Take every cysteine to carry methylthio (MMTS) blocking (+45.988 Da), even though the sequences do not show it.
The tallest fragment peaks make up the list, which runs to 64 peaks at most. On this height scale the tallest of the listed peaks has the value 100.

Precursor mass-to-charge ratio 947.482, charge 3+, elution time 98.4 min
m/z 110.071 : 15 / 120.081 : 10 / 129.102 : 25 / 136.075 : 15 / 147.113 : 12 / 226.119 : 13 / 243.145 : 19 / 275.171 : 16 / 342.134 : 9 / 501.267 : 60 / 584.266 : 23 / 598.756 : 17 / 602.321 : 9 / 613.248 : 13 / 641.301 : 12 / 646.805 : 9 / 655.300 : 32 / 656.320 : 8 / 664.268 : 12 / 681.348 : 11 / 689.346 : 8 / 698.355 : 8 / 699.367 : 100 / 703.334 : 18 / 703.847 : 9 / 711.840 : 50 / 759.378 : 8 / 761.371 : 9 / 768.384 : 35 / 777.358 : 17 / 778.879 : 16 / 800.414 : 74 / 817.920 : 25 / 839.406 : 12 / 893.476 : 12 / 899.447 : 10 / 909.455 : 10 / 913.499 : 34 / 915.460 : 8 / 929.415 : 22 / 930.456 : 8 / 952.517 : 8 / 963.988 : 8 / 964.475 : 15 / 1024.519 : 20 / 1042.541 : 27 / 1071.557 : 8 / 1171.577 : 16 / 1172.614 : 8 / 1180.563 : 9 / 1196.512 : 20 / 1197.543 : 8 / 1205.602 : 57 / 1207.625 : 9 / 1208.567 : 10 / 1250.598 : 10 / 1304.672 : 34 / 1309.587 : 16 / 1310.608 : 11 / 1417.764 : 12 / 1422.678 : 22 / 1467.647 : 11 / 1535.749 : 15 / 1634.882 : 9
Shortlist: {"NKPEDPPSDTDILIVYELTPTPEQK as its M+1 isotope": 0.90}
Chemical formula: C126H199N29O45
Calculated monoisotopic mass: 2838.4175 Da
Intensity explained: 69%
Residues whose order the peaks leave open: N1-K2, P3-D5, P6-D11, P22-E23
Ions assigned: y1 = 147.113; y2 = 275.171; y4 = 501.267; y5 = 602.321; y6 = 699.367; y7 = 800.414; y8 = 913.499; y9 = 1042.541; y10 = 1205.602; y11 = 1304.672; y12 = 1417.764; b2 = 243.145; b5 = 584.266; b11 = 1196.512; b11^2+ = 598.756; b12 = 1309.587; b12^2+ = 655.300; b13 = 1422.678; b13^2+ = 711.840; b14 = 1535.749; b14^2+ = 768.384; b15^2+ = 817.920; b16^2+ = 899.447; y1-18 = 129.102; y6-18 = 681.348; y19-17^2+ = 1071.557; b2-17 = 226.119; b13-17^2+ = 703.334; b14-18^2+ = 759.378; int PPSDTD = 613.248; immonium Y = 136.075

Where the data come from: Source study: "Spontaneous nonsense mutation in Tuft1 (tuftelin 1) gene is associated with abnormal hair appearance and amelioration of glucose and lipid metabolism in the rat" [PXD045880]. The origin of the sample is Rattus norvegicus. Experimental condition: strain: BXH6 recombinant inbred; material: liver; genotype: wild type. Digest: trypsin. Instrument: Orbitrap Exploris 480 (fragmentation by HCD).